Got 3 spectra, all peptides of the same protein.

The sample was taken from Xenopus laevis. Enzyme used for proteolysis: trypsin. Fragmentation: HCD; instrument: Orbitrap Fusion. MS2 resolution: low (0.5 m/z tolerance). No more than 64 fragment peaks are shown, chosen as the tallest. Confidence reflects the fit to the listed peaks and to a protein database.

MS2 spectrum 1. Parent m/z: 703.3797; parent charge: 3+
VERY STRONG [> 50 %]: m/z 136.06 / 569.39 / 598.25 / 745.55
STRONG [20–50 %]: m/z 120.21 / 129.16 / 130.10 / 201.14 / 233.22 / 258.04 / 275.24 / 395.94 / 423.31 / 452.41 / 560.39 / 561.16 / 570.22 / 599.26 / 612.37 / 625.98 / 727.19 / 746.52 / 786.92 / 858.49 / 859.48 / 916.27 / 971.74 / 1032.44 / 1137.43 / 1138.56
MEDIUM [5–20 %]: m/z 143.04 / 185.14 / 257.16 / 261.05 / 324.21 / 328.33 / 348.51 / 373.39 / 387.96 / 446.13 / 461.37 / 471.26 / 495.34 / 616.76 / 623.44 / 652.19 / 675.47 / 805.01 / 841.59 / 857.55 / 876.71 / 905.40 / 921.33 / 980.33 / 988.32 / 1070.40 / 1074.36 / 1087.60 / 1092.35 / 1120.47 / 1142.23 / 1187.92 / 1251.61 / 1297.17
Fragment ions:
  275.24 y2 +QK
  598.25 y5 +PLI
  745.55 y6 +F
  373.39 y6++
  858.49 y7 +L
  971.74 y8 +I
  675.47 b5
  395.94 b6++ +D
  921.33 b7 +M
  461.37 b7++
  1137.43 b9 +TD
  569.39 b9++
  625.98 b10++ +I
  129.16 y1-H2O
  257.16 y2-H2O
  258.04 y2-NH3
  560.39 b9-H2O++
  120.21 imm(F)
  599.26 y5 M+1
Leading candidate: KDRFQDMTDILFPLIQK
Est. probability: 99%

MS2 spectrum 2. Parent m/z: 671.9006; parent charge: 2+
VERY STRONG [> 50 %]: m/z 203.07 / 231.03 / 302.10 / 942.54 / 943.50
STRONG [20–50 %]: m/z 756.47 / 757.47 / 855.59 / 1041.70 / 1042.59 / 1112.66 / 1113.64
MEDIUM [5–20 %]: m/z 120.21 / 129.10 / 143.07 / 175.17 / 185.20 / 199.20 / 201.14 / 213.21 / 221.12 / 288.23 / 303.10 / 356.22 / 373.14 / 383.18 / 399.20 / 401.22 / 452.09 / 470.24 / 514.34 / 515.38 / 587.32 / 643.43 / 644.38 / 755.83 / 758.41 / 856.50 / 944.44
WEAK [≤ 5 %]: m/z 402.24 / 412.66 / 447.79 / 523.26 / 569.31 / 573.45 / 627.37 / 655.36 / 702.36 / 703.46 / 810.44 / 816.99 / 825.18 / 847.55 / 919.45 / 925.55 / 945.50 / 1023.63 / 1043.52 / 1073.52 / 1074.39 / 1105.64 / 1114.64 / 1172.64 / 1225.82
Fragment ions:
  175.17 y1 +R
  288.23 y2 +L
  514.34 y4 +LL
  643.43 y5 +E
  756.47 y6 +L
  855.59 y7 +V
  942.54 y8 +S
  1041.70 y9 +V
  1112.66 y10 +A
  231.03 b2 +TE
  302.10 b3 +A
  587.32 b6 +VSV
  925.55 y8-NH3
  1023.63 y9-H2O
  213.21 b2-H2O
  383.18 b4-H2O
  470.24 b5-H2O
  569.31 b6-H2O
  203.07 a2
  373.14 a4
  401.22 b4 or y3
  515.38 y4 M+1
  644.38 y5 M+1
  757.47 y6 M+1
  856.50 y7 M+1
  943.50 y8 M+1
  1042.59 y9 M+1
Leading candidate: TEAVSVLELLLR
Est. probability: 99%

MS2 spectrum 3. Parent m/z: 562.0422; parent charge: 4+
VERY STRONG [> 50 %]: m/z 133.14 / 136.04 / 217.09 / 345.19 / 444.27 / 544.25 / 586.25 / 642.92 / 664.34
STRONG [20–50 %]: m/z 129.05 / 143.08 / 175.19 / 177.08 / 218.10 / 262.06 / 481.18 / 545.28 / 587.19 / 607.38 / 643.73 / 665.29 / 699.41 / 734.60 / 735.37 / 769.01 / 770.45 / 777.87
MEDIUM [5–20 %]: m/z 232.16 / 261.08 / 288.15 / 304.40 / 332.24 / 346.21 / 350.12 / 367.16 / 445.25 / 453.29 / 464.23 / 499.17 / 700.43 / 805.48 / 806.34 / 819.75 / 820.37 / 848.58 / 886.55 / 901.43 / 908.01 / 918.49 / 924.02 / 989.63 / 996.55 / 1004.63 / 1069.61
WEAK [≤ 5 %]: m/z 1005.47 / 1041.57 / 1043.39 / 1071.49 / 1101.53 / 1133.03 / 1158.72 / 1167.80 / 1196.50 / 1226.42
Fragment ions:
  175.19 y1 +R
  232.16 y2 +G
  345.19 y3 +I
  444.27 y4 +V
  607.38 y5 +Y
  304.40 y5++
  664.34 y6 +G
  848.58 y8 +AL
  734.60 y14++
  367.16 b3 +DNH
  481.18 b4 +N
  1043.39 b9
  586.25 b11++ +GA
  642.92 b12++ +L
  699.41 b13++ +L
  820.37 b16++ +ALG
  901.43 b17++ +Y
  350.12 b3-NH3
  464.23 b4-NH3
  136.04 imm(Y)
  445.25 y4 M+1
  665.29 y6 M+1
Leading candidate: DNHNPEAQHGALLALGYVIGR
Est. probability: 99%

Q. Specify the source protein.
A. LOC100037132 protein (ecpas.L, A2RV60).